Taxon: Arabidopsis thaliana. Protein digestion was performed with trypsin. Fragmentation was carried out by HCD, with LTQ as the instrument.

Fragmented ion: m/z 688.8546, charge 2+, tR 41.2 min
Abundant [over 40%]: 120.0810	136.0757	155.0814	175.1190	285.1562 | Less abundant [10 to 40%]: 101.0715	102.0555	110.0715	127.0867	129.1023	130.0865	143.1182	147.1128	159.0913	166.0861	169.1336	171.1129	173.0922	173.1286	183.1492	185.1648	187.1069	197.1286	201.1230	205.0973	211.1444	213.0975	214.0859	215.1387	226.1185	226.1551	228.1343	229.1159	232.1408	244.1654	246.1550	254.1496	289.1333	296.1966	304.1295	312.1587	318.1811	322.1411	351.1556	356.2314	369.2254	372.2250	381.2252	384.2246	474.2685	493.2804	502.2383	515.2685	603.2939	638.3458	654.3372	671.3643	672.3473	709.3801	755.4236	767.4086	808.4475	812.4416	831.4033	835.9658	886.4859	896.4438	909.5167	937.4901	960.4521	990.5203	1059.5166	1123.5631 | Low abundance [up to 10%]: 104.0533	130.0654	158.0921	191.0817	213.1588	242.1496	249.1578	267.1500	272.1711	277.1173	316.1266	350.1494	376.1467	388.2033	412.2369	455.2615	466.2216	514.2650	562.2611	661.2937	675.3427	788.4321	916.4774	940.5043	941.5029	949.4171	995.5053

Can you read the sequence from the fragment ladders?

For the precursor at m/z 688.8546 in charge state 2+, the neutral mass is 1375.695 Da.

y-ion series, C-terminus onward, starting at 19.018 (water plus a proton):
y1 147.1128: +128.0950 = K
y2 244.1654: +97.0526 = P
y3 381.2252: +137.0598 = H
y5 638.3458: +257.1206 = tentatively A + W, or E + K, or E + Q, order unknown
y6 709.3801: +71.0343 = A
y7 808.4475: +99.0674 = V
y8 937.4901: +129.0426 = E
y9 1123.5631: +186.0730 = W
From the final y ion to the full peptide (MH+): 253.14 = tentatively P + R, order unknown

The b series goes from the N-terminus, and its starting value is a proton (1.007):
b2 155.0814: +154.0741 = tentatively G + P, order unknown
b3 254.1496: +99.0682 = V

Combined: <gap 154.0741>VWEVA<gap 257.1206>HPK. These steps give only the mass of each gap.

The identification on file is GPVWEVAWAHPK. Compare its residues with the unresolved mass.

GP accounts for the 154.0741 gap (calc. 154.074).
WA accounts for the 257.1206 gap (calc. 257.116).
The whole peptide comes to 1375.704 Da, against 1375.695 measured.

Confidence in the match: 90%
Fragment matches: b2 155.08, imm. W 159.09, y1-H2O 129.10, y2 244.17, a2 127.09, b3 254.15, a3 226.16, y9 1123.56, y1 147.11, y6 709.38, y8 937.49, imm. H 110.07, y7 808.45, y3 381.23, imm. E 102.06, y1-NH3 130.09, y5 638.35, internal AWAH 466.22, internal VWEV 514.27